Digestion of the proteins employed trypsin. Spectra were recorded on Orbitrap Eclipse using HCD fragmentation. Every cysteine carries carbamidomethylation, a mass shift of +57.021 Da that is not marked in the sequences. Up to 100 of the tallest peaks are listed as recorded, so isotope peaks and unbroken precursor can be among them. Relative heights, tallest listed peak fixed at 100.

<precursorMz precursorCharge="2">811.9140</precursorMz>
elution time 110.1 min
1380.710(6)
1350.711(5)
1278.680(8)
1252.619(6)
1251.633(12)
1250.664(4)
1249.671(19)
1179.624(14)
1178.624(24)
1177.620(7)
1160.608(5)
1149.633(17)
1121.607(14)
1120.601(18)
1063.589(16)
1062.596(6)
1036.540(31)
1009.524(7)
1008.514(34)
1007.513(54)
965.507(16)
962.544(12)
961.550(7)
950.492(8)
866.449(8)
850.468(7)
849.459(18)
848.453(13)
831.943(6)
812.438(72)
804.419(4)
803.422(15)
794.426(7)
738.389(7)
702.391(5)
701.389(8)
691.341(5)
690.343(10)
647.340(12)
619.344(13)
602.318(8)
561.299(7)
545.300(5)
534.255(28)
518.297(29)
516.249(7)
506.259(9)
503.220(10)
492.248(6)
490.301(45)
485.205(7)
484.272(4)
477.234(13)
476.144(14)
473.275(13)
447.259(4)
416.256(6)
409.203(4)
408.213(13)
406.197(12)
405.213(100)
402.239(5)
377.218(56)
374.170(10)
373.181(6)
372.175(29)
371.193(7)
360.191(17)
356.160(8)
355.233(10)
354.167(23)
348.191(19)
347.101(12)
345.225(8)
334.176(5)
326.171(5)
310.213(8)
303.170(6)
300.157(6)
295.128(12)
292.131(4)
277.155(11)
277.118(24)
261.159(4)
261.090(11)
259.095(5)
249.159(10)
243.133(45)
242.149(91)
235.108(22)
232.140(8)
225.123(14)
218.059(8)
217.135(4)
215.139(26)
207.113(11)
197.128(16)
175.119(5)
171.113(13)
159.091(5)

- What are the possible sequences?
  ELEMIGFIENNVSK - 90%

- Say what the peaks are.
  y4 = 447.259, y5 = 561.299, y6 = 690.343, y7 = 803.422, y8 = 950.492, y9 = 1007.513, y10 = 1120.601, y11 = 1251.633, b2 = 243.133, b3 = 372.175, b4 = 503.220, y13-H2O++ = 738.389, b2-H2O = 225.123, b3-H2O = 354.167, b4-H2O = 485.205, a2 = 215.139, b3 isotope = 373.181, y6 isotope = 691.341, y7 isotope = 804.419, y9 isotope = 1008.514, y9 2nd isotope = 1009.524, y10 isotope = 1121.607
Probable co-eluting peptide: CGEEIAVQFVDMVK/2 at m/z 812.88, with b2 = 218.059, b3 = 347.101, y3 = 377.218, b4 = 476.144, y4 = 492.248, y8 = 965.507, y9 = 1036.540, y10 = 1149.633, y11 = 1278.680